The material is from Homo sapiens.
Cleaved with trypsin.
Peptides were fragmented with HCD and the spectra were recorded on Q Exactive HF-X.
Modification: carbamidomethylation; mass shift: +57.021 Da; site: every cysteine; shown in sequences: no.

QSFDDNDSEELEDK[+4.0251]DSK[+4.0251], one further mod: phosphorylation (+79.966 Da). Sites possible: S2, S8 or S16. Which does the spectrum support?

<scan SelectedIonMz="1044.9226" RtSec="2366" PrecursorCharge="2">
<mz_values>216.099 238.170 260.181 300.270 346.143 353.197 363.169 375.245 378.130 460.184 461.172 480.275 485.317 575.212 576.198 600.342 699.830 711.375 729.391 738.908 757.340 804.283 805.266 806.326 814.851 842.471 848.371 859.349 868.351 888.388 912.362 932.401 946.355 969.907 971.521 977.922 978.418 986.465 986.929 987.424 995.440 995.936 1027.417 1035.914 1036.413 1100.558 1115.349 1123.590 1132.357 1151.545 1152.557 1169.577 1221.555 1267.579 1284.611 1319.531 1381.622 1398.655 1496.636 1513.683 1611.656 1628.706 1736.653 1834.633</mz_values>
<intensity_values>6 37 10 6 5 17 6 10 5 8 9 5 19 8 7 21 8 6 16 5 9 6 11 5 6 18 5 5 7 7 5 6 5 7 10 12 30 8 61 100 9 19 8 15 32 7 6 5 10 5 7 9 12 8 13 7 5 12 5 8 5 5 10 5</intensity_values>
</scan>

Site assignment: S8 (QSFDDNDS[+79.9663]EELEDK[+4.0251]DSK[+4.0251]). Evidence: b2 at 216.099, b3 at 363.169 and y10 at 1267.579. Fits S8. Does not fit S2. The signal assigned to y2 at 238.170, y4 at 485.317 and y5 at 600.342 is compatible with S8 and not with S16.

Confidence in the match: 99%
Peak annotations:
| m/z | ion |
|---|---|
| 216.099 | b2 |
| 238.170 | y2 |
| 346.143 | b3-NH3 |
| 353.197 | y3 |
| 363.169 | b3 |
| 378.130 | int. FDD |
| 460.184 | b4-H2O |
| 461.172 | b4-NH3 |
| 485.317 | y4 |
| 575.212 | b5-H2O |
| 576.198 | b5-NH3 |
| 600.342 | y5 |
| 699.830 | y12-H3PO4²⁺ |
| 711.375 | y6-H2O |
| 729.391 | y6 |
| 757.340 | y13-H3PO4²⁺ |
| 804.283 | b7-H2O |
| 805.266 | b7-NH3 |
| 806.326 | y13²⁺ |
| 814.851 | y14-H3PO4²⁺ |
| 842.471 | y7 |
| 888.388 | y15-H3PO4²⁺ |
| 971.521 | y8 |
| 995.936 | precursor-H3PO4²⁺ |
| 1035.914 | precursor-H2O²⁺ |
| 1036.413 | precursor-NH3²⁺ |
| 1100.558 | y9 |
| 1169.577 | y10-H3PO4 |
| 1267.579 | y10 |
| 1284.611 | y11-H3PO4 |
| 1398.655 | y12-H3PO4 |
| 1496.636 | y12 |
| 1513.683 | y13-H3PO4 |
| 1611.656 | y13 |
| 1628.706 | y14-H3PO4 |
| 1736.653 | b14 |
| 1834.633 | b15-NH3 |